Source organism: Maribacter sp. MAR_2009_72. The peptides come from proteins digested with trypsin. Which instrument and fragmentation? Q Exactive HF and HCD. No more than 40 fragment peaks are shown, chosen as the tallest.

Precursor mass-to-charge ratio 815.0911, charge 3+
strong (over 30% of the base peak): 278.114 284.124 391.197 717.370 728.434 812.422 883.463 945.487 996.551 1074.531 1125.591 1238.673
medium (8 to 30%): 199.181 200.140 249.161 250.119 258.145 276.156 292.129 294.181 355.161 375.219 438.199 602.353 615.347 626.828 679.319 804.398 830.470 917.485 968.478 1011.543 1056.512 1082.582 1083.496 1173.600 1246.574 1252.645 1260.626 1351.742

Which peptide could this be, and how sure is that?
KTGSQIIPADATSVEDLDNLVEK (prob. 0.99)

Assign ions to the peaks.
258.145 y2-H2O | 276.156 y2 | 284.124 int(PAD) | 355.161 int(PADA) | 375.219 y3 | 602.353 y5 | 615.347 b6 | 626.828 b13-H2O++ | 717.370 y6 | 728.434 b7 | 830.470 y7 | 945.487 y8 | 1011.543 b10 | 1056.512 y9-H2O | 1074.531 y9 | 1082.582 b11 | 1173.600 y10 | 1252.645 b13-H2O | 1260.626 y11 | 1351.742 b14-H2O

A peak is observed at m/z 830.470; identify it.
For m/z 830.470, the assignment is y7: the last 7 residues (LDNLVEK), charge 1+.

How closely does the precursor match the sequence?
Calculation gives m/z 815.0903, hence an error of +1.0 ppm.